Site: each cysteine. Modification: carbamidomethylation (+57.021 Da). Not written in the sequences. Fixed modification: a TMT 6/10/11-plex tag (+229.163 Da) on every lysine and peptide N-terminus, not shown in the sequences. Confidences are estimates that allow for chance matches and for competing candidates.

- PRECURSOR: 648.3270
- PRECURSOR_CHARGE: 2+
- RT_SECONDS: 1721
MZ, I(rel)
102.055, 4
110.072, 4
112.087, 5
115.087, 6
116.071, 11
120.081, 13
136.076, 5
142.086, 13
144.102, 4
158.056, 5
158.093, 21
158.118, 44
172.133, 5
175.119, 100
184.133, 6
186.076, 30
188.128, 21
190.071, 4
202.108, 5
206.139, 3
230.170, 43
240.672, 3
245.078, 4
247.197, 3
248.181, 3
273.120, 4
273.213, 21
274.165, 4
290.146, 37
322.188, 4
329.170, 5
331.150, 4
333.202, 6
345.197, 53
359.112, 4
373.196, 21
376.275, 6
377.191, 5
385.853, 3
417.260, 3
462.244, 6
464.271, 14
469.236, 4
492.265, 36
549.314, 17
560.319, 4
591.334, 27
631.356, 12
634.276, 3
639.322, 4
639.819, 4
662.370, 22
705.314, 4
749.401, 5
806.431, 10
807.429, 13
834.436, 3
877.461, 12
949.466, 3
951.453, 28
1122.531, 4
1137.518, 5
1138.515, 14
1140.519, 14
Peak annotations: 175.119: y1 +R, 290.146: y2 +D, 634.276: y6, 705.314: y7 +A, 951.453: y9 +FV, 345.197: b1 +D, 492.265: b2 +F, 591.334: b3 +V, 662.370: b4 +A, 749.401: b5 +S, 806.431: b6 +G, 877.461: b7 +A, 158.093: y1-NH3, 273.120: y2-NH3, 464.271: a2, 639.322: precursor-H2O++, 245.078: int ED, 102.055: immonium E, 112.087: immonium R-NH3, 120.081: immonium F, 230.170: intact tag, 639.819: precursor-H2O++ M+1
Leading candidate: DFVASGAEDR (high)
PTMs: only the fixed ones
Theoretical neutral mass: 1294.6356 Da
Precursor error: +2.9 ppm
Share of listed intensity explained: 56%
Order not shown by the fragments: none

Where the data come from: The specimen is from Mus musculus. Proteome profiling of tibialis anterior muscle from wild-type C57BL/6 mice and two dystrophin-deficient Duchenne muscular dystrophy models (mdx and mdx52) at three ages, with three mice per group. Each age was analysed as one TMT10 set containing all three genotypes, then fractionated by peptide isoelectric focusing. The proteins were cleaved with trypsin. Spectra were recorded on Q Exactive using HCD fragmentation.